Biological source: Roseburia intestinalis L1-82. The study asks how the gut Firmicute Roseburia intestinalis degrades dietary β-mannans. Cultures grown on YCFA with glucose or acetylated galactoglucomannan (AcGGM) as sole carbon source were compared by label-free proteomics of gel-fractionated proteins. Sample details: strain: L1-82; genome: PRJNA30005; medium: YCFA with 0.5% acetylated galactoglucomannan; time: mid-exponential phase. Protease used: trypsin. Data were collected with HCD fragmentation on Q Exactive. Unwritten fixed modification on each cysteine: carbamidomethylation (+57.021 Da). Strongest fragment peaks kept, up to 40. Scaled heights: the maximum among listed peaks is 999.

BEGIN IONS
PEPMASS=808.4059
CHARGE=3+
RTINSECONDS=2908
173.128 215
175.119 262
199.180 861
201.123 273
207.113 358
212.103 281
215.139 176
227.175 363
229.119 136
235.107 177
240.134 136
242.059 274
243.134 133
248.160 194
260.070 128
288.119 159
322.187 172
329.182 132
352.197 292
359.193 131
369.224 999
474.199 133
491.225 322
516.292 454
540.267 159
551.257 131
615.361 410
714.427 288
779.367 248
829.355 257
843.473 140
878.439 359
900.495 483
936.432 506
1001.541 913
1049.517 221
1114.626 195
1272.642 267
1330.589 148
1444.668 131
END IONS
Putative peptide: LIEGEYFKIEQMLSSDYETK
ID confidence: 0.90
Molecular formula: C109H167N23O37S; Mass error: +14.2 ppm; Matched intensity: 18%; Organism: Roseburia intestinalis
Labelled peaks: a2 at 199.180, b2 at 227.175, y7 at 829.355, y2 at 248.160, y4 at 540.267, y11 at 1330.589, y3-H2O at 359.193